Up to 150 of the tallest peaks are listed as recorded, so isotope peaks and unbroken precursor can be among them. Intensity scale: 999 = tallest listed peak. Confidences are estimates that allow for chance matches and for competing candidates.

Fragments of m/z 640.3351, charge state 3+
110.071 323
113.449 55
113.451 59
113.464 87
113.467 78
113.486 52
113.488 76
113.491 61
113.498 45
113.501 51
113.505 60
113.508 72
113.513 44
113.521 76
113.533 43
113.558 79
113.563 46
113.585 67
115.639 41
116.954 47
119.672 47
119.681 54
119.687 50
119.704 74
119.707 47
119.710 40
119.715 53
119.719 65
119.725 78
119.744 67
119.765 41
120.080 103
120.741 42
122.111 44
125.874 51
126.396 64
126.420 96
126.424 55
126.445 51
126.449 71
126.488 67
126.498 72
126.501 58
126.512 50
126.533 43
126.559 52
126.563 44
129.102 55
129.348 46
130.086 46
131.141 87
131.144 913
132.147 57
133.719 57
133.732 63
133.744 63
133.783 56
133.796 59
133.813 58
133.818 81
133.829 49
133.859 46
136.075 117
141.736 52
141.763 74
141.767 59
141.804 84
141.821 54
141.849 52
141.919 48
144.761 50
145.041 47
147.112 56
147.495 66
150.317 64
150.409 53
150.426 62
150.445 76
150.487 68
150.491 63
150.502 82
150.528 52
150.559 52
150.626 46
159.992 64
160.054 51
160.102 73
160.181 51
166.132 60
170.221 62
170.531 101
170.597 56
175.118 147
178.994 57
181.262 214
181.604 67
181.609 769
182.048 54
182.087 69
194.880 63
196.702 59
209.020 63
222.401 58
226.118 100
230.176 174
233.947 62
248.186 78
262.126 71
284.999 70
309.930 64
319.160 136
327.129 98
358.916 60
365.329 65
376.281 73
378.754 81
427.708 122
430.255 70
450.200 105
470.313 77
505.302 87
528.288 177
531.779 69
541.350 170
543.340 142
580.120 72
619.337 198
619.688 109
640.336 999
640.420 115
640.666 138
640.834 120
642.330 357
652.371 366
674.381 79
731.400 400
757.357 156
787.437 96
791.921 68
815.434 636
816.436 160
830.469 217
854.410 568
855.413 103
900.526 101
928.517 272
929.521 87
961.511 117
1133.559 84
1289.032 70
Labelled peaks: 175.118 -> y1+ +R, 528.288 -> y4+ +PQQ, 642.330 -> y5+ +N, 757.357 -> y6+ +D, 854.410 -> y7+ +P, 427.708 -> y7++, 652.371 -> b3+ +(tmt)-QFF, 815.434 -> b4+ +Y, 928.517 -> b5+ +I, 787.437 -> a4+, 327.129 -> internal PDN, 110.071 -> immonium H, 120.080 -> immonium F, 136.075 -> immonium Y, 131.141 -> reporter, 131.144 -> reporter, 132.147 -> reporter 13C, 816.436 -> b4+ 13C, 855.413 -> y7+ 13C, 929.521 -> b5+ 13C
Best candidate: (tmt)-QFFYIHPDNPQQR [confident]
Mods: a TMT 6/10/11-plex tag on the N-terminus; Chemical formula: C86[13C]4H128N23[15N]O23; Theoretical neutral mass: 1917.9689 Da; Precursor mass error: +7.6 ppm; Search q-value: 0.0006; Protein match: Uncharacterized protein YciO (yciO, P0AFR4); Location: 3-15; Organism: Escherichia coli; Measured neutral mass: 1917.983 Da; Specificity: one end was not made by the enzyme; Stretches of unproven order: Q1-F3, P10-Q12

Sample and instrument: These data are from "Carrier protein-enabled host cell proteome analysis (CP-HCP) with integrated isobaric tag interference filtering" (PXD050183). The sample analysed here came from Escherichia coli. Experimental condition: strain: DH5-alpha; material: cell lysate digest; medium: LB broth. The proteins were cleaved with trypsin. Fragmentation: HCD; instrument: Orbitrap Fusion.